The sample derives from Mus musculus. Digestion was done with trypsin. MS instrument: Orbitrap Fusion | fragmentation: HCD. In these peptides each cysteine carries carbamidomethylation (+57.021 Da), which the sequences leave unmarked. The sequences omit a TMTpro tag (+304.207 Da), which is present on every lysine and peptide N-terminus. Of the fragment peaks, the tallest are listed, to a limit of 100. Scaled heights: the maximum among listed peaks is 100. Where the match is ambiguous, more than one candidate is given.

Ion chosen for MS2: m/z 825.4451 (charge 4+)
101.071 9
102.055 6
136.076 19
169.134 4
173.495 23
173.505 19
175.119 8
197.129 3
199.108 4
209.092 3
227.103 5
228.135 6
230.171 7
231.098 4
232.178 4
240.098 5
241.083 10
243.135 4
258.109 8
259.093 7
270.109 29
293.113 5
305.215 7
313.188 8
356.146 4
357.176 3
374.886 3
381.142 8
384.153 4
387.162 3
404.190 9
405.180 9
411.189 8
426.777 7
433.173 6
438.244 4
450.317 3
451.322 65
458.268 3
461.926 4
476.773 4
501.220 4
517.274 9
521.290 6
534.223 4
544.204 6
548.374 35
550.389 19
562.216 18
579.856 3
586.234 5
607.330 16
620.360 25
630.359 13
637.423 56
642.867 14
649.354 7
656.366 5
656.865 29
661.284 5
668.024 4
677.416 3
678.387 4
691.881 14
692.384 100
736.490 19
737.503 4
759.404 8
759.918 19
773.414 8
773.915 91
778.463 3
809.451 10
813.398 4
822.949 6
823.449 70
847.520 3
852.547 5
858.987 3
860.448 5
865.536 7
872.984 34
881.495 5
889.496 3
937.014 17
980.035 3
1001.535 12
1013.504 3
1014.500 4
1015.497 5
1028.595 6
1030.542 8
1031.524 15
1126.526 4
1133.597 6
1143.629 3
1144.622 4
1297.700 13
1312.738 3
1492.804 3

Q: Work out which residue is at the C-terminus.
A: Lysine, symbol K.

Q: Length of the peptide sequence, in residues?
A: It has 22 residues.

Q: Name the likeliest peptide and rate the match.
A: KDGSCGVAYVVQEPGDYEVSVK
Confidence: firm

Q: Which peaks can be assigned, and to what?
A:
imm. Q: 101.07
imm. E: 102.06
imm. Y: 136.08
int EP-CO: 199.11
int EP-H2O: 209.09
int EP: 227.10
int VQ: 228.14
int QE-H2O: 240.10
int QE: 258.11
int PGD: 270.11
int YE: 293.11
whole tag: 305.22
int VQE: 357.18
b2++: 426.78
int PGDY: 433.17
y1: 451.32
y2: 550.39
int PGDYE: 562.22
b6++: 607.33
y3: 637.42
y9++: 649.35
b7++: 656.87
int PGDYEV: 661.28
b8++: 692.38
y4: 736.49
b9++: 773.92
b10++: 823.45
y5-H2O: 847.52
b2: 852.55
y5: 865.54
b11++: 872.98
b12++: 937.01
b13++: 1001.54
y6: 1028.60
y7: 1143.63
y7 isotope: 1144.62
y9: 1297.70

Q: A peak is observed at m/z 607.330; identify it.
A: m/z 607.330 is labelled b6++, which refers to the first 6 residues (KDGSCG), charge 2+.

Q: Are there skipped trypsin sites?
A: It contains 1, located after K1.